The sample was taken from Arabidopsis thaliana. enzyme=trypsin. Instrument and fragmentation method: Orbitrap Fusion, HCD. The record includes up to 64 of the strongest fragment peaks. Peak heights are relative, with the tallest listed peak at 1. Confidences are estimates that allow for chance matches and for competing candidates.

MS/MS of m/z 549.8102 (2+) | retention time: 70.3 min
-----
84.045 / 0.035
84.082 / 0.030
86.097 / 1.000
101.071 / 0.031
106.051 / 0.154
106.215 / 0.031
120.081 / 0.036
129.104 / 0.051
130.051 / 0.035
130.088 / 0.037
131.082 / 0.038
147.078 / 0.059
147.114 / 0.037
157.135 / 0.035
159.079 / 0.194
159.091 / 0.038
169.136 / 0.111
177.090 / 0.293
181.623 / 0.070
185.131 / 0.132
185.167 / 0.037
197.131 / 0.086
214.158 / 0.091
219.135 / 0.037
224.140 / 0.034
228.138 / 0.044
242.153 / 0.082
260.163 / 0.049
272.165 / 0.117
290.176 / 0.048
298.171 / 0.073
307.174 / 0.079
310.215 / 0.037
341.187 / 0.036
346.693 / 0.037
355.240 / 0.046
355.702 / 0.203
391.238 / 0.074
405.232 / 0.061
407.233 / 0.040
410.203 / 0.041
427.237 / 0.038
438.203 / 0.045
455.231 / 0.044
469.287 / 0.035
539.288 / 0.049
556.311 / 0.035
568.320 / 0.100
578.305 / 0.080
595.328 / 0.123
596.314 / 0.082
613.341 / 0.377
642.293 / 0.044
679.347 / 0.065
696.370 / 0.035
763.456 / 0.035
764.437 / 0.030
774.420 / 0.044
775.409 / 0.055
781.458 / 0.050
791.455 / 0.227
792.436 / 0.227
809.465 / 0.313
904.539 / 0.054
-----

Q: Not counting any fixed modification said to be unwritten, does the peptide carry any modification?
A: No modification to report.

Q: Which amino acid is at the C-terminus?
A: Serine [S].

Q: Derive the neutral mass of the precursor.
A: A neutral mass of 1097.606 Da follows from (m/z − 1.00728) × 2.

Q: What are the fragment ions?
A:
y1 106.05
y2 177.09
y3 290.18
b2 242.15
b3 355.24
b4 469.29
b5 556.31
b6 613.34
b8 809.47
y2-H2O 159.08
y3-H2O 272.17
b2-H2O 224.14
b5-NH3 539.29
b6-H2O 595.33
b6-NH3 596.31
b8-H2O 791.46
b8-NH3 792.44
b9-H2O 904.54
a1 101.07
a2 214.16
int IA-CO 157.14
int PV-CO 169.14
int IA 185.13
int PV 197.13
int IN 228.14
int PVI 310.22
int SGPV 341.19
imm(Q-NH3) 84.05
imm(L/I) 86.10

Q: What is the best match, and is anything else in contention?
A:
1. QLINSGPVIAS [99%]